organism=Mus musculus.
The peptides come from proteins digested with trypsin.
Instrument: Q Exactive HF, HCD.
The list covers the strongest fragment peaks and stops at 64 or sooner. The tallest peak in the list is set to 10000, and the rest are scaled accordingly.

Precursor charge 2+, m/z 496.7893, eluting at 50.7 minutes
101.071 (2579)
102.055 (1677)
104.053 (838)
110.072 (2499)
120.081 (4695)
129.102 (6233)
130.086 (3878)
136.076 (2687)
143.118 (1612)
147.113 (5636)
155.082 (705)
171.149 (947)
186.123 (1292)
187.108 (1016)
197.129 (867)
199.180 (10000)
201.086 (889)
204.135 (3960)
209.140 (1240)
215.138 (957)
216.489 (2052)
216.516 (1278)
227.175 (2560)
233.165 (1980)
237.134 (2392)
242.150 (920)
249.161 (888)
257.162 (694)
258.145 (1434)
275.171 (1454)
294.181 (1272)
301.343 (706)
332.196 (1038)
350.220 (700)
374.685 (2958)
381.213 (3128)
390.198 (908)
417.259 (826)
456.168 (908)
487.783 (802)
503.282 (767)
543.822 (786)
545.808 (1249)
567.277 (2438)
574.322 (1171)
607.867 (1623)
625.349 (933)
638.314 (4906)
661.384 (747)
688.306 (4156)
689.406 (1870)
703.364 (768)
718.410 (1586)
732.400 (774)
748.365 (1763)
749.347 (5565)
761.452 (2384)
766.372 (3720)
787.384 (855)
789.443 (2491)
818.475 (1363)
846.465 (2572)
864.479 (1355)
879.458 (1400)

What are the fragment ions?
147.113: y1
204.135: y2
275.171: y3
332.196: y4
417.259: b3
661.384: b5
718.410: b6
789.443: b7
846.465: b8
129.102: y1-H2O
130.086: y1-NH3
186.123: y2-H2O
187.108: y2-NH3
258.145: y3-NH3
257.162: b4-NH3 2+
233.165: a2
761.452: a7
818.475: a8
487.783: parent-H2O 2+
104.053: imm. M
120.081: imm. F

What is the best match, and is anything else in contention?
FLRLMGAGK
Conf.: 0.99
Alternative assignments: none

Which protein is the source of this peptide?
Small acidic protein (Smap, Q9R0P4), residues 41 to 49.